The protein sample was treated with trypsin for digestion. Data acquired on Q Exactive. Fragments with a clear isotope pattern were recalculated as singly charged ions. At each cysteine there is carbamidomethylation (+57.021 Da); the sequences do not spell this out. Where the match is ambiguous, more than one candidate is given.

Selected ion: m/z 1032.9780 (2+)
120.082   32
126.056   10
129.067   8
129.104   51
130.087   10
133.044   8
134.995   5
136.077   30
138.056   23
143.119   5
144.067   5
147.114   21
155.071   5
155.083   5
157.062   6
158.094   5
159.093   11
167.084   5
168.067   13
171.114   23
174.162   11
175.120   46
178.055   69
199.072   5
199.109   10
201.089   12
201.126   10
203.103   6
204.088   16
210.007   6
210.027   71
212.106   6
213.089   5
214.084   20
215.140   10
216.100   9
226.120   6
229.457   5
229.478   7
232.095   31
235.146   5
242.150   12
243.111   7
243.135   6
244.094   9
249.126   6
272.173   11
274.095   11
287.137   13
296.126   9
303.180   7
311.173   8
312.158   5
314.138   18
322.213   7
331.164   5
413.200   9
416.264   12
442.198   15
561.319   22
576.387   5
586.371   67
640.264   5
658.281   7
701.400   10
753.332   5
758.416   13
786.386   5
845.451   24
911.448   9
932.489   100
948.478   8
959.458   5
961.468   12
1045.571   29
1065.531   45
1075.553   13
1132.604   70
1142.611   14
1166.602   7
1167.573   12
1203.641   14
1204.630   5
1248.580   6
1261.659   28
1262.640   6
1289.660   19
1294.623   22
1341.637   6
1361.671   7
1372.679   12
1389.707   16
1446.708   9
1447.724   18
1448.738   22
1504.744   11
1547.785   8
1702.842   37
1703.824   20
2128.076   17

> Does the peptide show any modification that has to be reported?
No reportable modification.

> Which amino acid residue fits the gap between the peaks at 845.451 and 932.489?
A residue mass of 87.032, that of serine (S), matches the observed gap of 87.038.

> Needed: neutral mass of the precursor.
Result 2063.941 Da; calc: (m/z − 1.00728) × 2.

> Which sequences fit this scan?
SSGMPTDQESLSSGDAVLQR
Confidence in the match: 99%
Close rivals: nothing close

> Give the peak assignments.
932.489 [y9]; 1132.604 [y11]; 586.371 [y5]; 175.120 [y1]; 1702.842 [y16]; 232.095 [b3]; 1045.571 [y10]; 1261.659 [y12]; 845.451 [y8]; 214.084 [b3-H2O]; 314.138 [int PTD]; 1389.707 [y13]; 442.198 [int PTDQ]; 758.416 [y7]; 416.264 [y3]; 1372.679 [y13-NH3]; 1504.744 [y14]; 701.400 [y6]; 296.126 [int PTD-H2O]; 244.094 [int GDA]; 303.180 [y2]; 157.062 [b2-H2O]; 158.094 [y1-NH3]

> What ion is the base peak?
m/z 932.489 is assigned as y9, that is, the last 9 residues (SSGDAVLQR), charge 1+.

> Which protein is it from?
A-kinase anchor protein 13 (AKAP13, Q12802), residues 429 to 448.